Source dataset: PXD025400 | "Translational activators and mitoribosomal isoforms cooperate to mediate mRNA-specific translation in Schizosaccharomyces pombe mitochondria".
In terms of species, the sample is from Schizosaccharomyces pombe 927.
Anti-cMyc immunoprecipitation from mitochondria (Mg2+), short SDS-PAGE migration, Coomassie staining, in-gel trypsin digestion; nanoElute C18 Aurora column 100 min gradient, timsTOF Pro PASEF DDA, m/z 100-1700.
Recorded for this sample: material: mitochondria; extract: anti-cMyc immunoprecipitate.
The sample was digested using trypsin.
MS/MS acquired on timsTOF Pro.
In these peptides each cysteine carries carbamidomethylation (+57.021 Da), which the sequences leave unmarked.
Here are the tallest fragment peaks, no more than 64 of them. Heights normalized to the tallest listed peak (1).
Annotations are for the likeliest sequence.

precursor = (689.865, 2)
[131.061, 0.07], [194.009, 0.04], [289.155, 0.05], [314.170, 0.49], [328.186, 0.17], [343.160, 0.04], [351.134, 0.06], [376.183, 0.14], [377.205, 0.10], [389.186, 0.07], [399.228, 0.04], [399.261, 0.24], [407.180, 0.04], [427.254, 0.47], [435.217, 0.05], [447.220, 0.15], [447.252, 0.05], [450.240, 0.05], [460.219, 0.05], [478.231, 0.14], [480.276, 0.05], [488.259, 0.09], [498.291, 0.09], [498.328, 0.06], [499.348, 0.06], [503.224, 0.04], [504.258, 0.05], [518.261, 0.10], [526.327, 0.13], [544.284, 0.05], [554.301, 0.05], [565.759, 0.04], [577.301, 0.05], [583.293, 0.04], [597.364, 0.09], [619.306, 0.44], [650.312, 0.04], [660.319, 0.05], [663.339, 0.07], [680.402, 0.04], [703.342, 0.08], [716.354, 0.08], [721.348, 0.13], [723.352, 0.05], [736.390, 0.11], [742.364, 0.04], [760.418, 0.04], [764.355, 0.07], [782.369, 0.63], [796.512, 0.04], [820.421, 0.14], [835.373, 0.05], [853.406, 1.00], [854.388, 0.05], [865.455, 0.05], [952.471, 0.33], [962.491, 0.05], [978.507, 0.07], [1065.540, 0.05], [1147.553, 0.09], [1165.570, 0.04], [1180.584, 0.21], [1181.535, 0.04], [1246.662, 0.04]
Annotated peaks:
mz,ion
376.183,y3
447.220,y4
518.261,y5
619.306,y6
782.369,y7
853.406,y8
952.471,y9
1065.540,y10
1180.584,y11
314.170,b3
427.254,b4
526.327,b5
597.364,b6
760.418,b7
1246.662,b12
764.355,y7-H2O
399.261,a4
498.328,a5
328.186,internal-VDL
Matches: {"VVDLVAYTAAKDN": 0.99}
Modified residues: none | Chemical formula: C61H99N15O21 | Theoretical neutral mass: 1377.7140 Da | Bond coverage: 10 of 12 | Protein match: Glyceraldehyde-3-phosphate dehydrogenase 1 (tdh1, P78958) | Taxon: Schizosaccharomyces pombe | Observed mass: 1377.715 Da